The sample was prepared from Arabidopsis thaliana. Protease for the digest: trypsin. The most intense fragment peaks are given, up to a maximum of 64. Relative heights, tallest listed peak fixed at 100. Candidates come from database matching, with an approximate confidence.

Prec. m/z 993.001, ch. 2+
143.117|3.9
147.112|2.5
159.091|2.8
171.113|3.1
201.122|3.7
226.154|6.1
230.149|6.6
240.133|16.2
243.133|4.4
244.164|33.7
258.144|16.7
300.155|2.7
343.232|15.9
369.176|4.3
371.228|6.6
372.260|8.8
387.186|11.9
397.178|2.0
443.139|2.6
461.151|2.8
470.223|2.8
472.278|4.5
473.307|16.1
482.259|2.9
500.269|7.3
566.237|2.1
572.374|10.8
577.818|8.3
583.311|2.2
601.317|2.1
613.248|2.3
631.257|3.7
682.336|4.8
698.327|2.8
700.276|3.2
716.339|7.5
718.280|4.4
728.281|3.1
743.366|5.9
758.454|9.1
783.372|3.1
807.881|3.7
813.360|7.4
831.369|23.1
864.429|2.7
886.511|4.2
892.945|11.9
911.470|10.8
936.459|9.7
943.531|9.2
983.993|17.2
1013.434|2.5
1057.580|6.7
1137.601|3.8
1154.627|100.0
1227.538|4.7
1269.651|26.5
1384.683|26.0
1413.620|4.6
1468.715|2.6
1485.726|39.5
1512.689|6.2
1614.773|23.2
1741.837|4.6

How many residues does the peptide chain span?
It contains 19 residues.

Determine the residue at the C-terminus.
The residue is lysine (K).

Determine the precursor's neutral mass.
Subtract 1.00728 from the m/z and multiply the result by 2: 1983.987 Da.

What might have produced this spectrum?
LSGLETDDPNGGAWVTKPK [0.99]

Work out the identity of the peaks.
143.117: int GL-CO; 147.112: y1+; 159.091: imm. W; 171.113: int GL; 201.122: b2+; 226.154: y2-H2O+; 230.149: a3+; 240.133: b3-H2O+; 243.133: int LE; 244.164: y2+; 258.144: b3+; 300.155: int GLE; 343.232: a4+; 371.228: b4+; 372.260: y3+; 387.186: int SGLE; 397.178: int PNGGA; 461.151: int ETDD; 472.278: a5+; 473.307: y4+; 482.259: b5-H2O+; 500.269: b5+; 572.374: y5+; 577.818: y11++; 583.311: b6-H2O+; 601.317: b6+; 698.327: b7-H2O+; 716.339: b7+; 743.366: y14++; 758.454: y6+; 807.881: y15++; 813.360: b8-H2O+; 831.369: b8+; 864.429: y16++; 886.511: y8+; 892.945: y17++; 936.459: y18++; 943.531: y9+; 983.993: precursor-H2O++; 1057.580: y10+; 1137.601: y11-NH3+; 1154.627: y11+; 1227.538: b13+; 1269.651: y12+; 1384.683: y13+; 1413.620: b14+; 1468.715: y14-NH3+; 1485.726: y14+; 1512.689: b15+; 1614.773: y15+; 1741.837: b17+